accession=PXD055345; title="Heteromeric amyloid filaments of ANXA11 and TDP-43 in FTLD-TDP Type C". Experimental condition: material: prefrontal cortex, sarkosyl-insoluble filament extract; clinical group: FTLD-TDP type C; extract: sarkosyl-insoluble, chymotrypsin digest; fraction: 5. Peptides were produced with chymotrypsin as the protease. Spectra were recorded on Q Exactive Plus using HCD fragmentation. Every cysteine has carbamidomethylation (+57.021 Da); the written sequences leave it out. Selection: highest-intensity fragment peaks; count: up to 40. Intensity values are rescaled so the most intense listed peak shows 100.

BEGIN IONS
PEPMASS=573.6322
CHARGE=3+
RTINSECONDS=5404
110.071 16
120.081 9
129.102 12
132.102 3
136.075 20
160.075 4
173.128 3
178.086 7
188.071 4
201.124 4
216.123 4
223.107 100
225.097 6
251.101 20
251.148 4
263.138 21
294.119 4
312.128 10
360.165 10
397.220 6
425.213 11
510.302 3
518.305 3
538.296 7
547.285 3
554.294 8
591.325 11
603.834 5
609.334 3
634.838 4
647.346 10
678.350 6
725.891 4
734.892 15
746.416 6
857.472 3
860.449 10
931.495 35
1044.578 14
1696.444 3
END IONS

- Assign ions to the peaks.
  110.071 is imm(H), 120.081 is imm(F), 136.075 is imm(Y), 173.128 is internal LS-CO, 201.124 is internal LS, 223.107 is a2, 225.097 is internal SH, 251.101 is b2, 251.148 is internal HI, 263.138 is y2, 294.119 is internal SSH-H2O, 312.128 is internal SSH, 425.213 is internal LSSH, 518.305 is y4, 591.325 is y10 2+, 634.838 is y11 2+, 647.346 is y5, 678.350 is y12 2+, 725.891 is y13-H2O 2+, 734.892 is y13 2+, 746.416 is y6, 860.449 is y7, 931.495 is y8, 1044.578 is y9

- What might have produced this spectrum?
  SYLSSHIANVERVPF
P(correct): 99%